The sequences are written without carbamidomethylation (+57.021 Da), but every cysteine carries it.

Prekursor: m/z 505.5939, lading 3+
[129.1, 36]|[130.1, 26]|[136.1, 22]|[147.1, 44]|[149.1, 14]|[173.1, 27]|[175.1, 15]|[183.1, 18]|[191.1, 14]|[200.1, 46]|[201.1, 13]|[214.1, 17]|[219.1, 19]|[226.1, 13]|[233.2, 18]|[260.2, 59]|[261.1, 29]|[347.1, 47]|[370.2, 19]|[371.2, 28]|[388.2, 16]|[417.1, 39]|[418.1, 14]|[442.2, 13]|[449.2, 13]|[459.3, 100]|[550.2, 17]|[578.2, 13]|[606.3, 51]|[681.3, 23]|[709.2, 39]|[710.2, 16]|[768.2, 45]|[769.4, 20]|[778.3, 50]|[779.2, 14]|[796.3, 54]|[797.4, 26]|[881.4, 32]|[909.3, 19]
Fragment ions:
y1 +K: 147.1
y2 +L: 260.2
y3 +Q: 388.2
y4 +A: 459.3
y5 +F: 606.3
y9++: 550.2
b3 +MER: 417.1
b5 +YE: 709.2
b6 +S: 796.3
b7 +L: 909.3
y1-H2O: 129.1
y3-H2O: 370.2
y3-NH3: 371.2
y4-NH3: 442.2
b6-H2O: 778.3
a5: 681.3
immonium Y: 136.1
b3 isotope: 418.1
b5 isotope: 710.2
b6-H2O isotope: 779.2
b6 isotope: 797.4
Likeliest peptide: MERYESLFAQLK, 99%
Mass error: -0.0 ppm; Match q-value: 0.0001; Organism: Escherichia coli; Residues whose order the peaks leave open: M1-R3, Y4-E5

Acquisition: The sample was obtained from Escherichia coli. The study compares the proteome of an ancestral methanol-dependent Escherichia coli strain (BW25113 ΔfrmA ΔtpiA expressing mdh, hps and phi) grown on methanol plus pyruvate with that of an evolved synthetic methylotroph grown on methanol alone. Five biological replicate cultures per strain were harvested at mid-exponential phase and analysed by label-free proteomics. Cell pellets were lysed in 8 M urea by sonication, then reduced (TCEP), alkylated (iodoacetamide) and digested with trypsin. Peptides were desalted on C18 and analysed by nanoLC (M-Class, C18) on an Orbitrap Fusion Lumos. The peptides result from digestion with trypsin. MS used: Orbitrap Fusion Lumos. MS2 resolution: low (0.5 m/z tolerance).